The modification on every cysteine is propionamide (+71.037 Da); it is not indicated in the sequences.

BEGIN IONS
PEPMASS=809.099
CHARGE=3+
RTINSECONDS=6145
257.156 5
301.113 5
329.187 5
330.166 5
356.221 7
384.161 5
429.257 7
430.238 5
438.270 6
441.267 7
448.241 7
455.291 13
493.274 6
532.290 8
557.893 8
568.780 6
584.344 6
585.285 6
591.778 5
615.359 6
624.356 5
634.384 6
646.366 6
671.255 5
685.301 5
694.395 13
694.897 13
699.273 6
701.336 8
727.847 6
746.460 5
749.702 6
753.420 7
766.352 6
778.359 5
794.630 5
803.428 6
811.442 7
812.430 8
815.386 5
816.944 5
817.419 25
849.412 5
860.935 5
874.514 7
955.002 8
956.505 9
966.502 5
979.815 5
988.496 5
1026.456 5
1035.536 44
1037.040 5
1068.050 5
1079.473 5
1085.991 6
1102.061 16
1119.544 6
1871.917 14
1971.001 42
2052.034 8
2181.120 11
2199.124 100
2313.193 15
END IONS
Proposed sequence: LLEVVDDM[Oxidation]LAHDIAQLM[Oxidation]VLVR (confidence 85%)
Modified residues: oxidation on M8 and oxidation on M17
Theoretical neutral mass: 2424.2757 Da
Bond coverage: 6 of 20
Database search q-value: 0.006
Source protein: EH domain-containing protein 3 (EHD3, Q9NZN3)
Measured neutral mass: 2424.275 Da
Fragment annotation: 257.156: y2-NH3; 356.221: b3; 429.257: y7-NH3++; 441.267: internal LEVV; 455.291: b4; 746.460: y6; 803.428: parent-NH3+++; 812.430: y14-H2O++; 874.514: y7; 1035.536: y18++; 1068.050: b19-NH3++; 1871.917: y16; 1971.001: y17; 2052.034: y18-H2O; 2181.120: y19-H2O; 2199.124: y19

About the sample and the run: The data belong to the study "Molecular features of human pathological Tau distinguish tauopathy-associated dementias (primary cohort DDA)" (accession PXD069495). Organism of origin: Homo sapiens. Sample details: material: cerebral cortex; clinical group: chronic traumatic encephalopathy; extract: sarkosyl-insoluble fraction. The protein sample was treated with trypsin for digestion. Data acquired on timsTOF Pro.